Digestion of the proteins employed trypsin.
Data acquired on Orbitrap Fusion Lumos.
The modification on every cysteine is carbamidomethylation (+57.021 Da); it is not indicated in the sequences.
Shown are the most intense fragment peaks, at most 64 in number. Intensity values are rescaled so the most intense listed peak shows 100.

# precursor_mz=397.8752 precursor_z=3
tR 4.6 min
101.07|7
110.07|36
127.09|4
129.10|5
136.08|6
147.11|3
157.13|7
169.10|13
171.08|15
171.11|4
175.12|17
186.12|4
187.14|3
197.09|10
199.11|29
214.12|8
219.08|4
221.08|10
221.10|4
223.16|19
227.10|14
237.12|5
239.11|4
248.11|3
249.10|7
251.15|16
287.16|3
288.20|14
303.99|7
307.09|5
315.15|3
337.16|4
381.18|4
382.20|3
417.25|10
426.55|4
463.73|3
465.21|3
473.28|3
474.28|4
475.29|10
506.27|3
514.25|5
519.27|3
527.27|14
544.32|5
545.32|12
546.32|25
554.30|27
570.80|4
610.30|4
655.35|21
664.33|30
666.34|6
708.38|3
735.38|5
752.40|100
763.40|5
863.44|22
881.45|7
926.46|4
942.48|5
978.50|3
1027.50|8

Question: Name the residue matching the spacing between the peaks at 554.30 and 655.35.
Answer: The difference is 101.05, which corresponds to threonine (T), residue mass 101.05.

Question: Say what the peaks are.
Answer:
mz,ion
752.40,y6
110.07,imm. H
199.11,internal PT
554.30,y4
863.44,y7-H2O
655.35,y5
175.12,y1
288.20,y2
227.10,internal PE
417.25,y3
197.09,b2-NH3
214.12,b2
881.45,y7
735.38,y6-NH3
186.12,a2
221.10,internal TH-H2O
239.11,internal TH
171.11,internal PT-CO
978.50,y8
465.21,internal EPTH

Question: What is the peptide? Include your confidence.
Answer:
1. VNPEPTHEIR - confident
Another precursor seems to contribute: LAQHITYVHQHSR, charge 4, m/z 398.21; its peaks: y4 527.27, y5 664.33, y6 763.40, y7 926.46, y8 1027.50